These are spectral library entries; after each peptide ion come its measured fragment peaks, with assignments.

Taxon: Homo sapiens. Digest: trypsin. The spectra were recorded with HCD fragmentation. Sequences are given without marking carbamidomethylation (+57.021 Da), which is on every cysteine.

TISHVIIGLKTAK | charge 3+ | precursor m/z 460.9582
(110.0719 8%)(H immonium)  (129.1027 26%)(y1-H2O)  (130.0867 7%)(y1-NH3)  (142.1235 5%)  (143.1179 7%)
(147.1133 9%)(y1)  (175.1191 2%)  (179.0930 3%)  (185.1648 2%)  (187.1445 100%)(a2)
(195.0880 5%)  (197.1039 5%)(internal SH-CO)  (199.1809 3%)  (201.1238 2%)(y2-NH3)  (207.0875 5%)(internal SH-H2O)
(208.0722 7%)  (209.1400 5%)(internal HV-CO)  (215.1397 11%)(b2)  (218.1502 5%)(y2)  (225.0986 57%)(internal SH)
(237.1352 6%)(internal HV)  (242.1868 2%)(internal LK)  (284.1978 5%)(internal IIG)  (288.2026 2%)  (301.1879 4%)(y3-H2O)
(306.1570 5%)(internal SHV-H2O)  (312.1969 4%)  (319.1985 11%)(y3)  (324.1673 39%)(internal SHV)  (338.1838 3%)(internal ISH)
(365.2317 4%)  (369.2855 2%)  (383.2653 4%)(internal VIIG)  (389.5819 3%)(y11^3)  (400.2562 4%)(internal GLKT)
(409.2556 3%)  (412.2917 2%)(internal IGLK)  (421.2191 2%)(b4-H2O)  (429.2818 4%)(y4-H2O)  (437.2513 14%)(internal ISHV)
(439.2308 5%)(b4)  (443.2255 4%)  (447.2953 8%)(y4)  (471.2933 5%)  (489.3046 1%)
(510.3059 3%)(a5)  (513.3422 3%)  (520.2834 5%)(b5-H2O)  (538.2991 15%)(b5)  (540.3541 5%)(y10^2)
(550.3344 4%)  (560.3781 4%)(y5)  (583.8688 12%)(y11^2)  (599.3909 2%)(y6-H2O)  (607.3562 3%)
(617.3996 31%)(y6)  (633.3756 5%)(b6-H2O)  (650.3994 2%)  (651.3815 8%)(b6)  (697.4684 3%)
(720.4426 5%)  (730.4828 19%)(y7)  (843.5657 24%)(y8)  (942.6367 19%)(y9)
ID confidence: 0.99

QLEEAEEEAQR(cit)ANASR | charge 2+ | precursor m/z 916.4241
(101.0714 11%)(a1)  (102.0554 39%)(E immonium)  (175.1191 15%)(y1)  (193.1395 82%)  (193.1504 16%)
(196.1442 13%)  (197.1283 52%)  (201.0866 13%)(internal EA)  (214.1551 94%)(a2)  (224.1394 10%)(b2-H2O)
(225.1231 32%)(b2-NH3)  (241.0816 36%)(internal EE-H2O)  (242.1500 56%)(b2)  (259.0929 37%)(internal EE)  (262.1512 28%)(y2)
(302.7256 13%)  (312.1187 13%)(internal EEA-H2O)  (330.1292 43%)(internal EEA)  (333.1886 31%)(y3)  (353.1825 33%)(b3-H2O)
(354.1664 33%)(b3-NH3)  (371.1927 35%)(b3)  (447.2312 56%)(y4)  (459.1722 15%)(internal EEAE)  (482.2242 16%)(b4-H2O)
(483.2082 51%)(b4-NH3)  (500.2354 27%)(b4)  (518.2679 87%)(y5)  (540.1943 15%)  (554.2453 38%)(b5-NH3)
(558.2050 34%)  (657.2742 16%)  (675.3536 47%)(y6)  (683.2914 12%)(b6-NH3)  (760.4059 11%)
(786.3820 12%)(y7-NH3)  (803.4154 56%)(y7)  (857.4224 29%)(y8-NH3)  (874.4519 55%)(y8)  (885.9142 53%)
(886.4159 100%)  (886.6180 10%)  (894.9188 13%)  (898.9037 36%)  (907.4190 62%)(p-H2O^2)
(960.4830 10%)  (986.4663 12%)(y9-NH3)  (1003.4911 39%)(y9)  (1089.5304 31%)  (1115.5126 34%)(y10-NH3)
(1132.5350 53%)(y10)  (1218.5652 16%)  (1244.5502 11%)(y11-NH3)  (1261.5771 38%)(y11)  (1289.6060 15%)
(1315.5851 12%)(y12-NH3)  (1332.6167 47%)(y12)  (1418.6495 15%)  (1445.6328 11%)  (1461.6528 31%)(y13)
(1547.6864 16%)  (1548.6891 17%)  (1573.6846 13%)(y14-NH3)  (1590.6876 12%)(y14)
ID confidence: 0.99